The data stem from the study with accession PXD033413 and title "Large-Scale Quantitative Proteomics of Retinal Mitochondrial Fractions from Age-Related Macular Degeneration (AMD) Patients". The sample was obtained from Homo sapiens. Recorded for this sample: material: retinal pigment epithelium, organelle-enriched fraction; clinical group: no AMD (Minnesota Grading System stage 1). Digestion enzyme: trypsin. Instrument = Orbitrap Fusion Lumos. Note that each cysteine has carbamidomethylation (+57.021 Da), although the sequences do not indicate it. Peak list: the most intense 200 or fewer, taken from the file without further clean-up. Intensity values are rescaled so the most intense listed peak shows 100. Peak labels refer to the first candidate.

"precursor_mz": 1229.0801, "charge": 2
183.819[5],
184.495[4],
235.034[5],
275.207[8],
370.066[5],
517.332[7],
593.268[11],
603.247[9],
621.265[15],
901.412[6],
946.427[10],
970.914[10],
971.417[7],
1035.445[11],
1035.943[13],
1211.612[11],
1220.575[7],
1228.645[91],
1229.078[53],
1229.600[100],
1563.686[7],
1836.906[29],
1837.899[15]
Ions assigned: 275.21 is y2; 517.33 is y4; 593.27 is a6; 603.25 is b6-H2O; 621.27 is b6; 946.43 is b9; 970.91 is b17++; 971.42 is b17++ 13C; 1035.45 is b18++; 1035.94 is b18++ 13C; 1211.61 is y10; 1220.58 is p-NH3++; 1229.08 is p++; 1563.69 is b14; 1836.91 is y15; 1837.90 is y15 13C
Proposed sequence: EN(-nh3)GVTHPIDYHTTDYVDEIKK
Conf.: 0.35
Competing matches: something else (0.65)
Precursor neutral mass: 2456.146 Da